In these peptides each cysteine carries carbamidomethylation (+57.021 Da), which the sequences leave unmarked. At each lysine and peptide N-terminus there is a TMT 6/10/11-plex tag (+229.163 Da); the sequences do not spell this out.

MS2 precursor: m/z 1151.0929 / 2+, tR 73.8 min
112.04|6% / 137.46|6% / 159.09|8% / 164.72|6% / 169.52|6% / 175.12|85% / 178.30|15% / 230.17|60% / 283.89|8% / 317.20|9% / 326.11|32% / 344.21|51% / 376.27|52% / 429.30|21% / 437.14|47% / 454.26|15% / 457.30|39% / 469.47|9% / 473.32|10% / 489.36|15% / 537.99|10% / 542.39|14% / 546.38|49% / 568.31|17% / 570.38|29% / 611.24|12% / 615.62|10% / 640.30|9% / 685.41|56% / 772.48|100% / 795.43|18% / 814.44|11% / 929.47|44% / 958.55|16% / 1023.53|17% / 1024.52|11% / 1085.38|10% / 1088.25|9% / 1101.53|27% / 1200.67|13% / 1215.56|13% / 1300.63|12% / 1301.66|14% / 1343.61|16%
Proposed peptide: NLIDEDGN[Deamidated]NQWPEGLK
ID confidence: strong, 95%
Runners-up: none in contention
Mods: deamidation on N8 | Chemical formula: C95[13C]8H159N23[15N]2O34 | Calculated monoisotopic mass: 2300.1690 Da | Mass error: +1.0 ppm | Explained intensity: 61% | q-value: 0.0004 | Residues whose order the peaks leave open: G7-N8, P12-E13
Identified fragments: W immonium at 159.09, intact tag at 230.17, b1 at 344.21, y1 at 376.27, a2 at 429.30, b2 at 457.30, y2 at 489.36, a3 at 542.39, y3 at 546.38, b3 at 570.38, b4 at 685.41, y5 at 772.48, b5 at 814.44, b6 at 929.47, y6 at 958.55, b8 at 1101.53, y8 at 1200.67, b9 at 1215.56, b10 at 1343.61

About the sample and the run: The study covers Homo sapiens and Mus musculus. Recorded for this sample: method: TMT isobaric labelling, high pH reversed-phase fractionation, nanoLC-MS/MS DDA; fraction: fraction 10. The peptides result from digestion with trypsin. Peptides were fragmented with HCD.